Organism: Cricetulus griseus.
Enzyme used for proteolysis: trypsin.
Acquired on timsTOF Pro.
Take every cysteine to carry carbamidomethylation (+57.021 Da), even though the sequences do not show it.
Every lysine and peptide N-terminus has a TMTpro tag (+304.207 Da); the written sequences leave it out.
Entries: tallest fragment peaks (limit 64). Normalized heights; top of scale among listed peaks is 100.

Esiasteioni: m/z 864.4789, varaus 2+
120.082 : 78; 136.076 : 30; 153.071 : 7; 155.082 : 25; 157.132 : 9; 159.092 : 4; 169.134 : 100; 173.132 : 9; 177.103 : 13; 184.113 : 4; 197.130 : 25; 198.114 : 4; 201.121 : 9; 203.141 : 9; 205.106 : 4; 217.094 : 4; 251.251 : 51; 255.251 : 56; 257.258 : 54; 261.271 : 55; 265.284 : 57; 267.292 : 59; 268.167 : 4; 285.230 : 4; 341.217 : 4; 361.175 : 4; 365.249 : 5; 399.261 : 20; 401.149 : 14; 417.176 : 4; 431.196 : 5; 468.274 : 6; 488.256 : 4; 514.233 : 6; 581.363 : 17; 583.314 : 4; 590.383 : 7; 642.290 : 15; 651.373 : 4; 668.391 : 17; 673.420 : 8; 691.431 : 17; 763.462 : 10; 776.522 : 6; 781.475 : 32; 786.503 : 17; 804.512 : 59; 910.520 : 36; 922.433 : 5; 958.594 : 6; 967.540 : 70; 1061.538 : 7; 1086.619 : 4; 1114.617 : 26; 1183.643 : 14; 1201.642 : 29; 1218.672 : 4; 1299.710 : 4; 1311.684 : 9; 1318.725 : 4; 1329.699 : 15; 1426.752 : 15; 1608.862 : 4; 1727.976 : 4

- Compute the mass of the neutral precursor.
  1726.943 Da [(m/z − 1.00728) × 2].

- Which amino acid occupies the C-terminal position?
  Leucine or isoleucine, written L/I.

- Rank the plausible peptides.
  YISLEGFSQPVAI
Confidence in the match: 0.99

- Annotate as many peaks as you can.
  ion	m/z
y2 +AI	203.14
y4 +PV	399.26
b1 +Y	468.27
b2 +I	581.36
b3 +S	668.39
b4 +L	781.48
b5 +E	910.52
b6 +G	967.54
b7 +F	1114.62
b8 +S	1201.64
b9 +Q	1329.70
b10 +P	1426.75
b4-H2O	763.46
b8-H2O	1183.64
b9-H2O	1311.68
a7	1086.62
PVA internal	268.17
imm. F	120.08
imm. Y	136.08

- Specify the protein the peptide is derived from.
  Carboxylic ester hydrolase (LOC100769145, A0A9J7FJ68), residues 59 to 71.

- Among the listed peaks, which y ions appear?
  y2 and y4.